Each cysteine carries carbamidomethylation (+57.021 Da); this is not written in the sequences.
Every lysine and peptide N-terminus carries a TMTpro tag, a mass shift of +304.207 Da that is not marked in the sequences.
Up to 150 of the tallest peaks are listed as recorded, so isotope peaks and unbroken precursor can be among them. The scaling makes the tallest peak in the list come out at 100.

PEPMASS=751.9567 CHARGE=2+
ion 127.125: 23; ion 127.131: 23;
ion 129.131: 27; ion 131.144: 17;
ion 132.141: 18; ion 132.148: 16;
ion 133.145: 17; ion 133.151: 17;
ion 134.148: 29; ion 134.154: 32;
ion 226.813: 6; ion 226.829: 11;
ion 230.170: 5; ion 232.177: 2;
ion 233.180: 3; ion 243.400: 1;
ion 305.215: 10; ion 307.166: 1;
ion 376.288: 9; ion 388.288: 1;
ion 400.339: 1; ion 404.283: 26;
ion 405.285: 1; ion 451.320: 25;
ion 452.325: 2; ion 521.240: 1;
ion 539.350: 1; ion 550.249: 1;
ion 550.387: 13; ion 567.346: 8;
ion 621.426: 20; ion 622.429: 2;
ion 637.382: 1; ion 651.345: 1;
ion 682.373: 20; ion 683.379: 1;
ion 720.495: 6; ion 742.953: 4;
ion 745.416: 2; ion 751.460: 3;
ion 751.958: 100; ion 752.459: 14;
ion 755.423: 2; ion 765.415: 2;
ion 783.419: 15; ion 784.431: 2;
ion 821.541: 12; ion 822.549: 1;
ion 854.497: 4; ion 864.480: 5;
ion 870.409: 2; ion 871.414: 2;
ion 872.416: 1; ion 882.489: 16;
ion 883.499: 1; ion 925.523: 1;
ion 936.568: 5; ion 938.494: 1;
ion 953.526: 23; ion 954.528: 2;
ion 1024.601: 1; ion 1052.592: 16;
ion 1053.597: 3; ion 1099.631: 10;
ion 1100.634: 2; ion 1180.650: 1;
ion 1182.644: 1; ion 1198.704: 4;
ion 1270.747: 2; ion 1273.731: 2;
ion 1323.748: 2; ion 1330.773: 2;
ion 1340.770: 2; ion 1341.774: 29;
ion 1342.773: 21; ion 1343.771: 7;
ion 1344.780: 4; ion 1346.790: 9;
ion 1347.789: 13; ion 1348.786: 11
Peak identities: 451.32 = y1+ +K, 550.39 = y2+ +V, 621.43 = y3+ +A, 720.50 = y4+ +V, 821.54 = y5+ +T, 936.57 = y6+ +D, 1099.63 = y7+ +Y, 404.28 = b1+ +V, 567.35 = b2+ +Y, 682.37 = b3+ +D, 783.42 = b4+ +T, 882.49 = b5+ +V, 953.53 = b6+ +A, 1052.59 = b7+ +V, 765.42 = b4-H2O+, 864.48 = b5-H2O+, 376.29 = a1+, 539.35 = a2+, 755.42 = a4+, 854.50 = a5+, 1024.60 = a7+, 742.95 = precursor-H2O++, 751.96 = precursor++, 305.22 = intact tag, 127.13 = reporter, 127.13 = reporter, 129.13 = reporter, 131.14 = reporter, 132.14 = reporter, 132.15 = reporter, 133.15 = reporter, 133.15 = reporter, 134.15 = reporter, 134.15 = reporter, 405.29 = b1+ iso1, 452.33 = y1+ iso1, 622.43 = y3+ iso1, 683.38 = b3+ iso1, 752.46 = precursor++ iso1, 822.55 = y5+ iso1, 883.50 = b5+ iso1, 954.53 = b6+ iso1, 1053.60 = b7+ iso1, 1100.63 = y7+ iso1
Best hit: VYDTVAVK 99%
Theoretical neutral mass: 1501.9001 Da | Error: -0.8 ppm | Share of listed intensity explained: 79% | Cleavages seen: 7 of 7 | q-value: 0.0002 | Species: Bdellovibrio bacteriovorus | Neutral mass: 1501.899 Da

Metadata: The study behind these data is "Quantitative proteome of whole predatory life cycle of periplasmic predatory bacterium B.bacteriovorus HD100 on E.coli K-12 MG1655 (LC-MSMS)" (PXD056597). Sampled organism(s): Bdellovibrio bacteriovorus HD100. The sample: strain: HD100 and K-12 MG1655; material: cell pellet; genotype: wild type; medium: Ca/HEPES buffer. Cleavage enzyme: trypsin. Analysis was carried out on Orbitrap Fusion Lumos.